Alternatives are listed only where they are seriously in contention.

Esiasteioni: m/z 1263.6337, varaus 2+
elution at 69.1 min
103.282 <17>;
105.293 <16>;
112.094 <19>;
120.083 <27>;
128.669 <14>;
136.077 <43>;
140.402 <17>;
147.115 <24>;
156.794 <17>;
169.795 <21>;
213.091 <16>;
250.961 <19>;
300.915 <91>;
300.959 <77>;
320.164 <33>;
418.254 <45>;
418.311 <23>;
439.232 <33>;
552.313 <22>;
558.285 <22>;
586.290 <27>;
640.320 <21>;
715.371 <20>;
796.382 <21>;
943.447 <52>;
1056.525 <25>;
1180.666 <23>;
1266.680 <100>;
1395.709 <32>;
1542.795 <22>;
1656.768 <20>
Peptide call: VGYFFAGQNFEPLLFEDLYEK (fairly confident)
PTMs: none
Chemical formula: C123H168N24O34
Theoretical neutral mass: 2525.2155 Da
Matched intensity: 47%
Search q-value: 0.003
Measured neutral mass: 2525.253 Da
Order taken from the database: V1-Y3, F4-N9, P12-L13, E16-D17, Y19-E20
Peak assignments:
imm(F): 120.083
imm(Y): 136.077
y1: 147.115
b3: 320.164
y3: 439.232
y4: 552.313
PLLFED internal: 715.371
y6: 796.382
y7: 943.447
y8: 1056.525
y10: 1266.680
y11: 1395.709
y12: 1542.795

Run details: The sample: material: bacterial cells; medium: meat simulation medium; time: exponential growth phase. Enzyme: trypsin. Peptides were fragmented with HCD and the spectra were recorded on Q Exactive HF-X.